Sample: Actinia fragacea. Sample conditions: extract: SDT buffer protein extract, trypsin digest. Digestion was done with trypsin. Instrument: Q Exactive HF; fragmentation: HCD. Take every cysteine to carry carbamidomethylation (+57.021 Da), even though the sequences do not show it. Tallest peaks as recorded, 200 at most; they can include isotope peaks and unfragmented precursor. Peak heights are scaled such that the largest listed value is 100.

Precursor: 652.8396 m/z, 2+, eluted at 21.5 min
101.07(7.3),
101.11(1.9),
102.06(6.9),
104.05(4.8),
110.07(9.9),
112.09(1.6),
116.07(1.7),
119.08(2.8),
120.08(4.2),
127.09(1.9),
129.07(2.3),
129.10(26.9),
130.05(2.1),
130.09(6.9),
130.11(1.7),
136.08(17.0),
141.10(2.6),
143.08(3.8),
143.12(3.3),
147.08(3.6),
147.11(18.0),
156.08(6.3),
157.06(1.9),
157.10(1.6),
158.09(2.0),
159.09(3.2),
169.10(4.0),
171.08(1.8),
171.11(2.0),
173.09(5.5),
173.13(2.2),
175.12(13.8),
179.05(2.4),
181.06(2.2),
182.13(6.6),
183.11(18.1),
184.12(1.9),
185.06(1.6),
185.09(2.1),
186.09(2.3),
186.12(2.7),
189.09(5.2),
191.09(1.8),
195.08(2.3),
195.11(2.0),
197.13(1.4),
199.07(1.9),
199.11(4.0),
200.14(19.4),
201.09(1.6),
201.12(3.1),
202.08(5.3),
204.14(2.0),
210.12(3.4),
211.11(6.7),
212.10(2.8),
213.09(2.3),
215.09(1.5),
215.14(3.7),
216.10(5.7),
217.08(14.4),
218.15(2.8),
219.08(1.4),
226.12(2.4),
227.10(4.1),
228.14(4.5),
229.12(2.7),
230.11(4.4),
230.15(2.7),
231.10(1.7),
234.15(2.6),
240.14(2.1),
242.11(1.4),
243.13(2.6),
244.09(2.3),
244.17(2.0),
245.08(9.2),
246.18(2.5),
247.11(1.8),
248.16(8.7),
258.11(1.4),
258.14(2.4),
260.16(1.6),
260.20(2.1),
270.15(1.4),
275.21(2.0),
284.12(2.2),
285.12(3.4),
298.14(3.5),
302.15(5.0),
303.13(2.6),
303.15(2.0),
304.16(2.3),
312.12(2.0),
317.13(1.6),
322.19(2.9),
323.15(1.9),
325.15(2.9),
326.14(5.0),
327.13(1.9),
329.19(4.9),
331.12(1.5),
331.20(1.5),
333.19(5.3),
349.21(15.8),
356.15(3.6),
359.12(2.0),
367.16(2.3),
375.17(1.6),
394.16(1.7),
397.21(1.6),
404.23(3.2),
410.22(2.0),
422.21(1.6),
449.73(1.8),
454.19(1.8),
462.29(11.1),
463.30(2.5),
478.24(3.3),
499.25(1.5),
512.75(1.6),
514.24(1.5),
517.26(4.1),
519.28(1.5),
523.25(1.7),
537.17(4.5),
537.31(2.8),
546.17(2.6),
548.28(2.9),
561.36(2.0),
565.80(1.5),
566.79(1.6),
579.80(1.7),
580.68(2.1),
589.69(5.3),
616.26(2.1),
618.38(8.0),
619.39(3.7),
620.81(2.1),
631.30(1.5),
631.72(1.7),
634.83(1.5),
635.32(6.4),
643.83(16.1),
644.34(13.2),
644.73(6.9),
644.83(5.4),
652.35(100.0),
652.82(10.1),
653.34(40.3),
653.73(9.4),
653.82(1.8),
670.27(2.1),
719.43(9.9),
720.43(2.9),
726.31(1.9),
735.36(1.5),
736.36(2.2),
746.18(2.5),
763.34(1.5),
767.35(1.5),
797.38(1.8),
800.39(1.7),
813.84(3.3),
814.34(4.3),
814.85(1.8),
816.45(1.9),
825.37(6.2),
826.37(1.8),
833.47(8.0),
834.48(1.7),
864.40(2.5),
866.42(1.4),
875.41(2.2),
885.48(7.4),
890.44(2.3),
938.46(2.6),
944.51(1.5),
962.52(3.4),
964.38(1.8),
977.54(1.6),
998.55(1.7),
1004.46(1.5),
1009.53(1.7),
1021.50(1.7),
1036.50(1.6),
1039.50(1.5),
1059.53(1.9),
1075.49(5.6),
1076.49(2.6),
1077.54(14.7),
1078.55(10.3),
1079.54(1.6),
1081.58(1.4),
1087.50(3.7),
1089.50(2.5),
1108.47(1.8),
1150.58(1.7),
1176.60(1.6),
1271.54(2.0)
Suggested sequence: QVDENTGVITTK
Confidence: very strong, 99%
Alternative assignments: -
Chemical formula: C54H93N15O22; Intensity explained: 32%; Bonds covered: 10 of 11; Protein: Protocadherin-like protein (LOC116305706, A0A6P8J133); Position in protein: 1347-1358; Order not shown by the fragments: Q1-V2
Assignments:
y1 147.11
y2 248.16
y3 349.21
y4 462.29
y5 561.36
y6 618.38
y7 719.43
y8 833.47
y9 962.52
y10 1077.54
b2 228.14
y1-H2O 129.10
y1-NH3 130.09
y2-H2O 230.15
y3-H2O 331.20
y8-NH3 816.45
y9-H2O 944.51
y10-H2O 1059.53
b2-H2O 210.12
b2-NH3 211.11
b3-H2O 325.15
b3-NH3 326.14
b4-H2O 454.19
b6-NH3 670.27
b7-H2O 726.31
b8-H2O 825.37
b9-H2O 938.46
b10-H2O 1039.50
a1 101.07
a2 200.14
precursor-H2O++ 643.83
int. TGV-H2O 240.14
int. TGV 258.14
int. DEN 359.12
immonium K 101.11
immonium E 102.06
y1-H2O M+1 130.11
y4 M+1 463.30
y6 M+1 619.39
precursor-H2O++ M+1 644.34
precursor-H2O++ M+2 644.83
y7 M+1 720.43
b8-H2O M+1 826.37
y8 M+1 834.48
y10 M+1 1078.55
y10 M+2 1079.54